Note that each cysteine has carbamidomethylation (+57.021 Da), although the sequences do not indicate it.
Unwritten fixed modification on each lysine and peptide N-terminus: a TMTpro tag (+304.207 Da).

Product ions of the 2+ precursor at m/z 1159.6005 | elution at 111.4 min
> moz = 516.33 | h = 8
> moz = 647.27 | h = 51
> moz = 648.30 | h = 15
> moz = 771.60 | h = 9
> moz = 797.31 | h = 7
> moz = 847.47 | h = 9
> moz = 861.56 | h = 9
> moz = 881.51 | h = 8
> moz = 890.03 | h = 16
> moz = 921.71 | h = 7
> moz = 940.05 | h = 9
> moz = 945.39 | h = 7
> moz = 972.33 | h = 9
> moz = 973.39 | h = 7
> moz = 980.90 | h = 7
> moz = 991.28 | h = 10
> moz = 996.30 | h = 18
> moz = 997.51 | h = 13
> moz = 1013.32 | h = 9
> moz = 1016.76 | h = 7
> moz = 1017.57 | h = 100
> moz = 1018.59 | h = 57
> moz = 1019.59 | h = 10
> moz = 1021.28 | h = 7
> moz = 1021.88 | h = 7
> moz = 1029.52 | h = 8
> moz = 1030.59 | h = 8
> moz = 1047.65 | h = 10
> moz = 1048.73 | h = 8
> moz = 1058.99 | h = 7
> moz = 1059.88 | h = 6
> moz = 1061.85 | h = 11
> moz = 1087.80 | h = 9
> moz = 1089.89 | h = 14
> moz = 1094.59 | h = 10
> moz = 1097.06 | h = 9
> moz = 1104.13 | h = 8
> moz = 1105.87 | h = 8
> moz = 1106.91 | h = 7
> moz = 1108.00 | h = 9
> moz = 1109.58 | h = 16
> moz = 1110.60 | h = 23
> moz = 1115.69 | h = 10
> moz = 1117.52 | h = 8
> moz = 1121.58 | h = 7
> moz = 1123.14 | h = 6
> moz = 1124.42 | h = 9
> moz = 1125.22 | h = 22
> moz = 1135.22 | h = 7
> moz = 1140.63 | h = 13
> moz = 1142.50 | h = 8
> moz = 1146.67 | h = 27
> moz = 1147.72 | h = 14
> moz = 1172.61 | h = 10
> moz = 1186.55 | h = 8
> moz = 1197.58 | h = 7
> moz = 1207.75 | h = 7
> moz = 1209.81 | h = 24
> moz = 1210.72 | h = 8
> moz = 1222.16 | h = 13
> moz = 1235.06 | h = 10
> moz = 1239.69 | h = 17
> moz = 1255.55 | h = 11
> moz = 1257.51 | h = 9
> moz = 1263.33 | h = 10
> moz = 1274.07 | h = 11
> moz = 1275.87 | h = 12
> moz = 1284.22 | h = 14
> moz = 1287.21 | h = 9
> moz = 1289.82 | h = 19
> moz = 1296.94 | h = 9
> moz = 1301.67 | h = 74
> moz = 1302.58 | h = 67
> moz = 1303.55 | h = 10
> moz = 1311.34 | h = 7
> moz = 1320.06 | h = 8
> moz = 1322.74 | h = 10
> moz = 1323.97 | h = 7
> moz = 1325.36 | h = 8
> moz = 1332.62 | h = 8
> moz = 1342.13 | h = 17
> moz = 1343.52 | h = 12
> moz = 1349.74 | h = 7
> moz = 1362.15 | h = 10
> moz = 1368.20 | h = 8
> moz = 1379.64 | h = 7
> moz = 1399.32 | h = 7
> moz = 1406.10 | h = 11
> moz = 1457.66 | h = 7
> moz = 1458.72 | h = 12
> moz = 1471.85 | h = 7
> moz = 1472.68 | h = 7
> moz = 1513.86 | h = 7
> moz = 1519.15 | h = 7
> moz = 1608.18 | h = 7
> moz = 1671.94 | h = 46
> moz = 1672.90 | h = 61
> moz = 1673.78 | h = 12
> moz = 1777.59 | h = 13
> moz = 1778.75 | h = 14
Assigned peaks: none
Call: none found
Neutral mass: 2317.186 Da

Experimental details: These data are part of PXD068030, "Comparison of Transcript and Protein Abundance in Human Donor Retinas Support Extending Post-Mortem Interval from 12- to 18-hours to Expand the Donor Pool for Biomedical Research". The material is from Homo sapiens. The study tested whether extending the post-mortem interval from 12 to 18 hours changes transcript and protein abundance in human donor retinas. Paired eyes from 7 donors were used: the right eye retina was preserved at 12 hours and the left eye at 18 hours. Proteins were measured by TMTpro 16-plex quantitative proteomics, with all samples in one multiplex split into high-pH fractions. The sample: material: retina (macular punch inferior to fovea); mixed in multiplex: post-mortem interval 12 h and 18 h, 7 donors; fraction: high pH fraction 23% acetonitrile. Peptides were generated by digestion with trypsin. Instrument and fragmentation method: Orbitrap Eclipse, CID. Expect fragment mass errors of up to 0.5 m/z.